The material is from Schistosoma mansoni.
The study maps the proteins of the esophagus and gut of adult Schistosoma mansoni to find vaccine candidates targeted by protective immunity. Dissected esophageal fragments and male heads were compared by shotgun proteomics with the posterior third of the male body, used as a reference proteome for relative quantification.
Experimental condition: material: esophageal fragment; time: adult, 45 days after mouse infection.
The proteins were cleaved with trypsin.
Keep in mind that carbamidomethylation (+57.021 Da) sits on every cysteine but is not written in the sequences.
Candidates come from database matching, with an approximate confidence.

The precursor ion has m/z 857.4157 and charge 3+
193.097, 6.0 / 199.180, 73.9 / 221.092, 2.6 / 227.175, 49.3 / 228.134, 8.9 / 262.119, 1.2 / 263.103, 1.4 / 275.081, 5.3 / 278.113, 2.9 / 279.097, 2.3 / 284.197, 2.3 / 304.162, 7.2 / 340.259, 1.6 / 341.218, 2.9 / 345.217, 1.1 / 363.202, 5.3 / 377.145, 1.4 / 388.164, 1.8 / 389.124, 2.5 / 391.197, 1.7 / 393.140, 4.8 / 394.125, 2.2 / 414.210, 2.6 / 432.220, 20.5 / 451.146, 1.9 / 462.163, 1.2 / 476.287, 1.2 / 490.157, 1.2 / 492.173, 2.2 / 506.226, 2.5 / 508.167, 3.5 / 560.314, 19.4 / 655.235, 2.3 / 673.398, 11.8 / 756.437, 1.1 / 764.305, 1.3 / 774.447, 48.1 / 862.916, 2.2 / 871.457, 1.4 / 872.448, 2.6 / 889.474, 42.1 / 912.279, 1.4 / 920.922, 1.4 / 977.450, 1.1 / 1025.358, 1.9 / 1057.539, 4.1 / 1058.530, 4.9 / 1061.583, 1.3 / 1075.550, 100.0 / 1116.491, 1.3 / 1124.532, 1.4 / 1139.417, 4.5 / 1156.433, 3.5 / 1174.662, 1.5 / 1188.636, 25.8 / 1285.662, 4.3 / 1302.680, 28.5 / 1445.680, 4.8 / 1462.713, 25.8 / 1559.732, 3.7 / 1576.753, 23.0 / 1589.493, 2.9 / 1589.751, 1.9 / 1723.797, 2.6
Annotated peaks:
y2 +ER 304.162
y3 +Q 432.220
y4 +K 560.314
y5 +L 673.398
y6 +T 774.447
y7 +D 889.474
y8 +W 1075.550
y9 +I 1188.636
y10 +N 1302.680
y11 +C 1462.713
y12 +N 1576.753
y15++ +DDF 977.450
b2 +LL 227.175
b3 +L 340.259
y3-H2O 414.210
y6-H2O 756.437
y7-H2O 871.457
y7-NH3 872.448
y8-H2O 1057.539
y8-NH3 1058.530
y10-NH3 1285.662
y11-NH3 1445.680
y12-NH3 1559.732
a2 199.180
int. GY-CO 193.097
int. GY 221.092
int. NI 228.134
int. FN 262.119
int. DF 263.103
int. NC 275.081
int. GGY 278.113
int. YD 279.097
int. LLG 284.197
int. LLGG 341.218
int. DFN 377.145
int. CNI 388.164
int. NCN 389.124
int. LGGY 391.197
int. GGYD 393.140
int. YDD 394.125
int. GYDD 451.146
int. DDFN 492.173
Best hit: LLLGGYDDFNCNIWDTLKQER
Estimated confidence: secure
Next best: -
Modifications: only the fixed ones
Calculated monoisotopic mass: 2569.2271 Da
Mass error: -0.7 ppm
Share of listed intensity explained: 92%
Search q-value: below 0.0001
Precursor neutral mass: 2569.225 Da
Stretches of unproven order: G4-Y6, D7-F9, E20-R21